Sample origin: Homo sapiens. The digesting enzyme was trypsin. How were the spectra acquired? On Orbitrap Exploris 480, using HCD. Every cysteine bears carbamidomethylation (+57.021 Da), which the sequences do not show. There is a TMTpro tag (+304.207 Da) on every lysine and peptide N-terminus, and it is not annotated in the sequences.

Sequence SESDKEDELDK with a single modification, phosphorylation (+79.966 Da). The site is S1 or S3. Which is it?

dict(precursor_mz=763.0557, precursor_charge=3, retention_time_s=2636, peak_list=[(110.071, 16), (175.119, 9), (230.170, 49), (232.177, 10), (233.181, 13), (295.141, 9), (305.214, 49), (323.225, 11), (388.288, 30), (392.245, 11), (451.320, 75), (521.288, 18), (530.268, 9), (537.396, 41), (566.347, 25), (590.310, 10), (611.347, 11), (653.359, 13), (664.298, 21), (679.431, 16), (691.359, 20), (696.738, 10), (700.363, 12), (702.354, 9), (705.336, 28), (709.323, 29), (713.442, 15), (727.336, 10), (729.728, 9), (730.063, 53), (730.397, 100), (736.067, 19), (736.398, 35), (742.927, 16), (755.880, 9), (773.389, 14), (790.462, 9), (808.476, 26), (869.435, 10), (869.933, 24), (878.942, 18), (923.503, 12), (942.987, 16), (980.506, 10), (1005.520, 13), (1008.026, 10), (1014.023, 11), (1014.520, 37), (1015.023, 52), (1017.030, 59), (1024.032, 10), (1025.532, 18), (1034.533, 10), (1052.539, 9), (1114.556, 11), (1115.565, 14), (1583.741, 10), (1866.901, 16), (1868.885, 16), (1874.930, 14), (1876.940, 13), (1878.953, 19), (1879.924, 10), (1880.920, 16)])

The modification sits at S3, so the peptide is SES[+79.9663]DKEDELDK. Ion evidence (b1 at 392.245 and b2 at 521.288) fits S3, not S1.

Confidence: 99%
Fragment matches: 730.397 is prec-H3PO4 3+; 451.320 is y1; 305.214 is whole tag; 705.336 is b4-H3PO4; 808.476 is y4; 566.347 is y2; 869.933 is b10-H3PO4 2+; 691.359 is b7-H3PO4 2+; 521.288 is b2; 679.431 is y3; 742.927 is y7 2+; 923.503 is y5; 392.245 is b1; 590.310 is b3-H3PO4; 1034.533 is y6-H2O; 790.462 is y4-H2O; 1052.539 is y6; 755.880 is b8-H3PO4 2+